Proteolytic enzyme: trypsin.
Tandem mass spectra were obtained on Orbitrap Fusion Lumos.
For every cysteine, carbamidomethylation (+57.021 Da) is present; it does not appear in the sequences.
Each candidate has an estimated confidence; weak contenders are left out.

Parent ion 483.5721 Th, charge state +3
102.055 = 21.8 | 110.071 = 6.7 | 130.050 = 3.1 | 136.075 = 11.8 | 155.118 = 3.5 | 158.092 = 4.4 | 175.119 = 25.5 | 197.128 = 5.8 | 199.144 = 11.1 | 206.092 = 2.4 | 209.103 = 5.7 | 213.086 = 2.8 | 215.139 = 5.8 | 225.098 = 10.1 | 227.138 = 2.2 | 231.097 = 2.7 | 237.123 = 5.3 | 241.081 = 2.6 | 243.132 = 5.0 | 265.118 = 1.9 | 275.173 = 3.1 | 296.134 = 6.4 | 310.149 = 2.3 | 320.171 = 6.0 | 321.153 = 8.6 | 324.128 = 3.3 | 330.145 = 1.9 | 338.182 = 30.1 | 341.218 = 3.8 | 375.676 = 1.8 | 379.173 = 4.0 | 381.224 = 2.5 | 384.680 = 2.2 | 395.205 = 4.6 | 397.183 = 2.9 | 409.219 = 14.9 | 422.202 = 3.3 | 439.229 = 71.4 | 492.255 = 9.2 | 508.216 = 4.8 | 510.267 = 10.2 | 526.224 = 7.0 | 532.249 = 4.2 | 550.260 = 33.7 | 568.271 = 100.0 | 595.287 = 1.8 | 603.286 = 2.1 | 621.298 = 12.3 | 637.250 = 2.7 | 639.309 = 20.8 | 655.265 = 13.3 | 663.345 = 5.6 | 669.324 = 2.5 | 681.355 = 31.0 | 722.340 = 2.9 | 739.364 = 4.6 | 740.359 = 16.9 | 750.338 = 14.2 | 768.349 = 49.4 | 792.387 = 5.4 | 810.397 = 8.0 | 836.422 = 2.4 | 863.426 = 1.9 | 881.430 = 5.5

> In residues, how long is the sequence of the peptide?
A total of 12 residues.

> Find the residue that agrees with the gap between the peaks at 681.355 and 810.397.
A difference of 129.042 is observed; it matches glutamate (E), residue mass 129.043.

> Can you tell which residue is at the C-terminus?
R = arginine.

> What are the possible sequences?
ISHATEELETYR (very strong, 99%)

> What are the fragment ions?
immonium E	102.06
immonium H	110.07
immonium Y	136.08
y1-NH3	158.09
y1	175.12
int HA	209.10
int TE-H2O	213.09
int EL-CO	215.14
int SH	225.10
int TE	231.10
int TY-CO	237.12
int EL	243.13
int TY	265.12
int SHA	296.13
int HAT	310.15
b3-H2O	320.17
y2-NH3	321.15
b3	338.18
b7-H2O(2+)	375.68
a4	381.22
b7(2+)	384.68
int SHAT	397.18
b4	409.22
y3-NH3	422.20
y3	439.23
b5-H2O	492.26
b5	510.27
y4-H2O	550.26
y4	568.27
b6-H2O	621.30
b6	639.31
y5-H2O	663.35
y5	681.36
a7	740.36
b7-H2O	750.34
b7	768.35
y6-H2O	792.39
y6	810.40
b8-H2O	863.43
b8	881.43